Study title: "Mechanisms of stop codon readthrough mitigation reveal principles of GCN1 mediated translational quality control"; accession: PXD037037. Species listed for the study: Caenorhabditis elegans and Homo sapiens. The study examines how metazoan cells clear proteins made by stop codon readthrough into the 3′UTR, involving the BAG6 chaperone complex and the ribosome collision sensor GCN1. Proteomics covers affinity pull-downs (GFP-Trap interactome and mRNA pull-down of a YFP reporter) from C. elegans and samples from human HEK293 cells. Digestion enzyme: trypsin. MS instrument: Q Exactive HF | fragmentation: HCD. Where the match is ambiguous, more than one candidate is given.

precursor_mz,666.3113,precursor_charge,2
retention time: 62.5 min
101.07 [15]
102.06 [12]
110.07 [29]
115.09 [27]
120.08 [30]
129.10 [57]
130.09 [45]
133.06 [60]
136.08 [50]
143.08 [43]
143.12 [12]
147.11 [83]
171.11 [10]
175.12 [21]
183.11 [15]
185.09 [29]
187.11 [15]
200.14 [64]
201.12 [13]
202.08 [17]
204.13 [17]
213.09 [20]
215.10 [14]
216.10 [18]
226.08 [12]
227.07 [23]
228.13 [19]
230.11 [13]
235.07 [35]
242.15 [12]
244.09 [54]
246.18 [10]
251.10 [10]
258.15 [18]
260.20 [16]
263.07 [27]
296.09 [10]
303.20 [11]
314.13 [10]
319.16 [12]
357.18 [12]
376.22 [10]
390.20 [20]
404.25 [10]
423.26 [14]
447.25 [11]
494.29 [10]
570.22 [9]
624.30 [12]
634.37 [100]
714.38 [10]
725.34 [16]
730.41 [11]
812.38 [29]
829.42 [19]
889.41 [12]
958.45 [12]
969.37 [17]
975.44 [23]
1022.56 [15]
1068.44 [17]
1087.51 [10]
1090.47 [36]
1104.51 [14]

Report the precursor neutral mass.
Computed: 1330.608 Da. Method: (m/z − 1.00728) × 2.

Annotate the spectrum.
y1+ +K 147.11; y3+ +NE 390.20; y5+ +SF 624.30; y6+ +T 725.34; y7+ +S 812.38; y8+ +Y 975.44; y9+ +D 1090.47; b2+ +AA 143.08; b3+ +V 242.15; b4+ +D 357.18; y1-H2O+ 129.10; y1-NH3+ 130.09; y2-H2O+ 258.15; a2+ 115.09; E immonium 102.06; F immonium 120.08; Y immonium 136.08

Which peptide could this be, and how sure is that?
{"AAVDYSTSFNEK": 0.99}